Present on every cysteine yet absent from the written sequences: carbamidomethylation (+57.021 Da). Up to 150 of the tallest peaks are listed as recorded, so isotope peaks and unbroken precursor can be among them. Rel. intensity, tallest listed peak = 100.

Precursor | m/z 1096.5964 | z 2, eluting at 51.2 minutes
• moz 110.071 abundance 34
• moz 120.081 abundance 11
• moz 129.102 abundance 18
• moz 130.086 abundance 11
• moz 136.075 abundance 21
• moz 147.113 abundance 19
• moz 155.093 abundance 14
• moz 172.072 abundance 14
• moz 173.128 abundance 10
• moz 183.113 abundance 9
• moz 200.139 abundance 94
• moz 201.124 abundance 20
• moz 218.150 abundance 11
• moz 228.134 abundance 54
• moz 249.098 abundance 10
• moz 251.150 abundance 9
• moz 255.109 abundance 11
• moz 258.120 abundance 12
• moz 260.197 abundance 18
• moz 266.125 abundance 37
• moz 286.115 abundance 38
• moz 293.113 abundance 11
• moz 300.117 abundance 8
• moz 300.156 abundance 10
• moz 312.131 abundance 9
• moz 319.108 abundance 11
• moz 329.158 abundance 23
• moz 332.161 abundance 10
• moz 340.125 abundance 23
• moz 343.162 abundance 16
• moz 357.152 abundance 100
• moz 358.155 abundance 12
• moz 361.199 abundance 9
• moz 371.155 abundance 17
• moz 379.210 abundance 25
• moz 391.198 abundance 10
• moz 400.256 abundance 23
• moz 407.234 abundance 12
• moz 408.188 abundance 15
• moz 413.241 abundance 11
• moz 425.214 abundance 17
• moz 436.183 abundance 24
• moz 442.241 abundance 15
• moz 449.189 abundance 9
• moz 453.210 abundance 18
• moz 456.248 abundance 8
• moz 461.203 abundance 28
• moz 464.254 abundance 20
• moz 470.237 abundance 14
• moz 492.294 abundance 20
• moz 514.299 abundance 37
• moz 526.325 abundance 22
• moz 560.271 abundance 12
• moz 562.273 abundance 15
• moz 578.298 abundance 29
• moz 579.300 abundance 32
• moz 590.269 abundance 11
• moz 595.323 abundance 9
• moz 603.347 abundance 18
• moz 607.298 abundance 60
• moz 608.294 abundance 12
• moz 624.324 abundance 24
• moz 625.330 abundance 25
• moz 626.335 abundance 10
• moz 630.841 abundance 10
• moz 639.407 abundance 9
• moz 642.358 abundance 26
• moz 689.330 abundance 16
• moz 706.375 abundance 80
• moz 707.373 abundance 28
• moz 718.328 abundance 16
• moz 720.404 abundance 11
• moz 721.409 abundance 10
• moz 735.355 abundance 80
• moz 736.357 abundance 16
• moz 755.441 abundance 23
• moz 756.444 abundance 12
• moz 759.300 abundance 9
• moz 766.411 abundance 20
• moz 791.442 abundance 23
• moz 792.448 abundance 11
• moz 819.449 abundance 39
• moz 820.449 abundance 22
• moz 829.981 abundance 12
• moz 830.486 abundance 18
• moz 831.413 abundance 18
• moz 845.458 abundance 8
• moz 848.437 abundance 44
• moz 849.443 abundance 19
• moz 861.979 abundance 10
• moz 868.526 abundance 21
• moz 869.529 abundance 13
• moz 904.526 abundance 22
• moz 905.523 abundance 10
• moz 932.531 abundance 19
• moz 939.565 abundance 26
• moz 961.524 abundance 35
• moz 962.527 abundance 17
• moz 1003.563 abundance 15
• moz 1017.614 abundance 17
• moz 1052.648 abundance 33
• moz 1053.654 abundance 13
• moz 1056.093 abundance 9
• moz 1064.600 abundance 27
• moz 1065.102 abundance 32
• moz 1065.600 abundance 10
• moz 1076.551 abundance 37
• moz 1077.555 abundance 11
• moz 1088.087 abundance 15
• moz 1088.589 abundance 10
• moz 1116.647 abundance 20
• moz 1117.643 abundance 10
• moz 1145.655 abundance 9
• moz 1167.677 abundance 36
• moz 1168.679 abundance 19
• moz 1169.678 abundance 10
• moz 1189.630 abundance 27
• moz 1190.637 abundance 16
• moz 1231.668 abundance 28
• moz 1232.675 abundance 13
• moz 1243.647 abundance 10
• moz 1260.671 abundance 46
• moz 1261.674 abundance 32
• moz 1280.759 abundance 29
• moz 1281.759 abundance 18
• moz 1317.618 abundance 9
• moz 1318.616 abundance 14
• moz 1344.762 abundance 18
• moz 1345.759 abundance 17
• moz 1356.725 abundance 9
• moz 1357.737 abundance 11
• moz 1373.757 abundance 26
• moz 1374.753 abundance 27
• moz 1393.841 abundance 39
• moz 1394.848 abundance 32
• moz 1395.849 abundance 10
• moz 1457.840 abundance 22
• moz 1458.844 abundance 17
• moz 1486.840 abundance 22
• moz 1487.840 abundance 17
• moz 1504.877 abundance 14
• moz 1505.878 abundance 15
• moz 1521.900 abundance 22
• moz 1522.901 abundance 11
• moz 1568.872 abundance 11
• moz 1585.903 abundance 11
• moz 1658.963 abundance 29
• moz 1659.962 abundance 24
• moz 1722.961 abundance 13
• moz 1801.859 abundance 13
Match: GNNAIHQLIDLALLQNGM[Oxidation]LK [confident, 99%]
Modifications: oxidation on M18
Chemical formula: C95H162N28O29S
Monoisotopic mass: 2191.1783 Da
Mass error: -0.0 ppm
Cleavages seen: 18 of 19
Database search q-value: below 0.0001
Precursor neutral mass: 2191.178 Da
Stretches of unproven order: G1-N2
Peaks accounted for: imm. H at 110.071; y1-18 at 129.102; y1-17 at 130.086; y1 at 147.113; b2 at 172.072; int(IH) at 251.150; a3 at 258.120; y2 at 260.197; int(HQ) at 266.125; b3 at 286.115; int(DLA) at 300.156; int(NGM[Oxidation]) at 319.108; a4 at 329.158; b4-17 at 340.125; b4 at 357.152; b4 isotope at 358.155; int(IHQ) at 379.210; y4-64 at 400.256; y3 at 407.234; int(IDLA) at 413.241; a5 at 442.241; b5-17 at 453.210; y4 at 464.254; b5 at 470.237; int(IHQL) at 492.294; y5-64 at 514.299; y5 at 578.298; a6 at 579.300; b6-17 at 590.269; b11(2+) at 595.323; b6 at 607.298; b12(2+) at 630.841; y6-64 at 642.358; y6-17 at 689.330; b7-17 at 718.328; b7 at 735.355; b7 isotope at 736.357; y7-64 at 755.441; y7-64 isotope at 756.444; y7 at 819.449; a8 at 820.449; y15-64(2+) at 829.981; y15-64(2+) isotope at 830.486; b8-17 at 831.413; b8 at 848.437; b8 isotope at 849.443; y15(2+) at 861.979; y8-64 at 868.526; y8-64 isotope at 869.529; y8 at 932.531; y9-64 at 939.565; b9 at 961.524; b9 isotope at 962.527; y9 at 1003.563; y10-64 at 1052.648; y10-64 isotope at 1053.654; p-64(2+) at 1064.600; p-64(2+) isotope at 1065.102; p-64(2+) 2nd isotope at 1065.600; b10 at 1076.551; b10 isotope at 1077.555; p-17(2+) at 1088.087; p-17(2+) isotope at 1088.589; y10 at 1116.647; y10 isotope at 1117.643; y11-64 at 1167.677; y11-64 isotope at 1168.679; y11-64 2nd isotope at 1169.678; b11 at 1189.630; b11 isotope at 1190.637; y11 at 1231.668; a12 at 1232.675; b12-17 at 1243.647; b12 at 1260.671; b12 isotope at 1261.674; y12-64 at 1280.759; y12-64 isotope at 1281.759; y12 at 1344.762; a13 at 1345.759; b13-17 at 1356.725; b13-17 isotope at 1357.737; b13 at 1373.757; b13 isotope at 1374.753; y13-64 at 1393.841; y13-64 isotope at 1394.848; y13-64 2nd isotope at 1395.849; y13 at 1457.840; a14 at 1458.844; b14 at 1486.840; b14 isotope at 1487.840; y14-64 at 1521.900; y14-64 isotope at 1522.901; y14-17 at 1568.872; y14 at 1585.903; y15-64 at 1658.963; y15-64 isotope at 1659.962; y15 at 1722.961

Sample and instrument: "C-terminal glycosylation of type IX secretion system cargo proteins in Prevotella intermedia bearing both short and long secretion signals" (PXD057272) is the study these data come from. Taxonomy: Prevotella intermedia ATCC 25611 = DSM 20706. Conditions of this sample: strain: ATCC 25611; medium: brain-heart infusion and tryptic soy broth with hemin, vitamin K and cysteine; time: 24 h growth. Proteins were cut into peptides with trypsin. MS used: Orbitrap Fusion Lumos.